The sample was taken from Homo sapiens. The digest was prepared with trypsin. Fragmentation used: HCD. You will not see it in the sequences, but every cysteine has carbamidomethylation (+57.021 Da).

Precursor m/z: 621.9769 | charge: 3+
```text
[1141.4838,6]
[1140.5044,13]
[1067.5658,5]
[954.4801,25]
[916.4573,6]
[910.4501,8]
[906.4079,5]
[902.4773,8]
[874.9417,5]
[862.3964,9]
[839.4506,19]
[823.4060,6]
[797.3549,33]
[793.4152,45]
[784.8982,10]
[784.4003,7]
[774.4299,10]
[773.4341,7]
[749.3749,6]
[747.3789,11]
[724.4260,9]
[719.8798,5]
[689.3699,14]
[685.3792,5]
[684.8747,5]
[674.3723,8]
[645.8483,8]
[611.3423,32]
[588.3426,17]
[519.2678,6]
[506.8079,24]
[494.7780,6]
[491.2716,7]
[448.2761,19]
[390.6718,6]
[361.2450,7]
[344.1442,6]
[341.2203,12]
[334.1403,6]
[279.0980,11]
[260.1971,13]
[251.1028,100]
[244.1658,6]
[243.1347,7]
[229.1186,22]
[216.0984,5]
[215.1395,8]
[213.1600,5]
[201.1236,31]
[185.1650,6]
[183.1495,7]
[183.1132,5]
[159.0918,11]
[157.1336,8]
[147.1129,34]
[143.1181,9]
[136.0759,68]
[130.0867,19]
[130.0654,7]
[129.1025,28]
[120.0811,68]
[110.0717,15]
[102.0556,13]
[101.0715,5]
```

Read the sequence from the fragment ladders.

With m/z 621.9769 and charge 3+, the precursor has a neutral mass of 1862.909 Da.

Starting from water plus a proton (19.018), the y series reads from the C-terminus:
y1 147.1129: +128.0951 = K
y2 260.1971: +113.0842 = L/I
y3 361.2450: +101.0479 = T
y4 448.2761: +87.0311 = S
y5 611.3423: +163.0662 = Y
y6 724.4260: +113.0837 = L/I
y7 839.4506: +115.0246 = D
y8 954.4801: +115.0295 = D
y9 1067.5658: +113.0857 = L/I
Last y ion to MH+: 796.35 = a stretch of undetermined residues

Series: b; read from: N-terminus; start: a proton (1.007):
b2 279.0980: +278.0907 = a mass that would fit D + Y, or F + M, or M + M(+15.99)
b? 797.3549: +518.2569 = a stretch of undetermined residues
b? 910.4501: +113.0952 = L/I
b? 1140.5044: +230.0543 = a gap consistent with D + D

The steps fix (278.0907 Da)(518.2569 Da)LDDLYSTLK, where a mass stands for residues that they leave open. Each L may be isoleucine.

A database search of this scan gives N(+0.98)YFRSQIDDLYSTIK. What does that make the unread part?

N(+0.98)Y accounts for the 278.0907 gap (calc. 278.090).
FRSQ accounts for the 518.2569 gap (calc. 518.260).
The peptide's calculated mass is 1862.905 Da.

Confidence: confident
Assignments:
Imm-Q 101.0715
Imm-F 120.0811
y1-H2O+ 129.1025
y1-NH3+ 130.0867
Imm-Y 136.0759
y1+ 147.1129
internal-ID-CO 201.1236
internal-TI 215.1395
internal-SQ 216.0984
internal-ID 229.1186
a2+ 251.1028
y2+ 260.1971
b2+ 279.0980
internal-IDD 344.1442
y3+ 361.2450
b6-NH3++ 390.6718
y4+ 448.2761
internal-FRSQ 519.2678
y5+ 611.3423
y12++ 719.8798
y6+ 724.4260
y13-H2O++ 784.4003
y13-NH3++ 784.8982
y13++ 793.4152
b6+ 797.3549
y7+ 839.4506
y14++ 874.9417
b7+ 910.4501
y8+ 954.4801
y9+ 1067.5658
b9+ 1140.5044